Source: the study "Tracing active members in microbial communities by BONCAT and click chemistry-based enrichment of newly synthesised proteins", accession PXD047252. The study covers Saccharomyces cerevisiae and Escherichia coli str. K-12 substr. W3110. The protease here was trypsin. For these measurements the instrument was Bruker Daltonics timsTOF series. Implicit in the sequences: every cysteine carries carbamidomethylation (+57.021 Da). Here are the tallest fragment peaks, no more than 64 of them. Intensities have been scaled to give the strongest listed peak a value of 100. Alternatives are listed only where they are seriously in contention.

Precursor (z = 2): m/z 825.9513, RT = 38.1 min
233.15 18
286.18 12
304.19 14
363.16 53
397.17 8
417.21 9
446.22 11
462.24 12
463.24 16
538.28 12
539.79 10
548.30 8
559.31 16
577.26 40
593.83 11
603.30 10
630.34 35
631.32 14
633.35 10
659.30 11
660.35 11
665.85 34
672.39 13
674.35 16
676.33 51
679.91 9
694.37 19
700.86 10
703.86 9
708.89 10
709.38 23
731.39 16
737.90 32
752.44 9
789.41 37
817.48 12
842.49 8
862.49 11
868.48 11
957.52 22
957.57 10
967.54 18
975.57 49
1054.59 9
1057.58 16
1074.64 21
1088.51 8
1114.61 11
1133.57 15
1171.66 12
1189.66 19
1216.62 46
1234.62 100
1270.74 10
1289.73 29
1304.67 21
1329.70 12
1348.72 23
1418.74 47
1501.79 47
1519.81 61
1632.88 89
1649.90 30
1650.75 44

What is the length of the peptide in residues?
Residues: 15.

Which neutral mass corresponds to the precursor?
It is 1649.888 Da, since (m/z − 1.00728) × 2 gives that value.

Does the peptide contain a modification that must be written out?
No, none.

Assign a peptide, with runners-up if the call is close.
YAQVDVIKSETIATL
Confidence: 0.99

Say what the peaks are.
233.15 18 y2
286.18 12 y3-H2O
304.19 14 y3
363.16 53 b3
397.17 8 unknown
417.21 9 unknown
446.22 11 KSET internal
462.24 12 b4
463.24 16 unknown
538.28 12 unknown
539.79 10 unknown
548.30 8 unknown
559.31 16 unknown
577.26 40 b5
593.83 11 unknown
603.30 10 unknown
630.34 35 unknown
631.32 14 unknown
633.35 10 unknown
659.30 11 b6-NH3
660.35 11 unknown
665.85 34 b12-NH3++
672.39 13 unknown
674.35 16 b12++
676.33 51 b6
679.91 9 unknown
694.37 19 unknown
700.86 10 b13-H2O++
703.86 9 unknown
708.89 10 y13++
709.38 23 unknown
731.39 16 unknown
737.90 32 unknown
752.44 9 unknown
789.41 37 b7
817.48 12 unknown
842.49 8 unknown
862.49 11 y8
868.48 11 unknown
957.52 22 unknown
957.57 10 y9-H2O
967.54 18 unknown
975.57 49 y9
1054.59 9 unknown
1057.58 16 unknown
1074.64 21 y10
1088.51 8 unknown
1114.61 11 unknown
1133.57 15 b10
1171.66 12 y11-H2O
1189.66 19 y11
1216.62 46 b11-H2O
1234.62 100 b11
1270.74 10 y12-H2O
1289.73 29 unknown
1304.67 21 unknown
1329.70 12 b12-H2O
1348.72 23 unknown
1418.74 47 b13
1501.79 47 b14-H2O
1519.81 61 b14
1632.88 89 unknown
1649.90 30 unknown
1650.75 44 unknown

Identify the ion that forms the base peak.
The peak at m/z 1234.62 is b11: the first 11 residues (YAQVDVIKSET), charge 1+.

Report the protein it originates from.
Polyribonucleotide nucleotidyltransferase (pnp, Q8X9M3, Escherichia coli), residues 267 to 281.

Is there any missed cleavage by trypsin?
1, after K8.

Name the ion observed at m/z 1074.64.
At m/z 1074.64 the ion is y10, which denotes the last 10 residues (VIKSETIATL), charge 1+.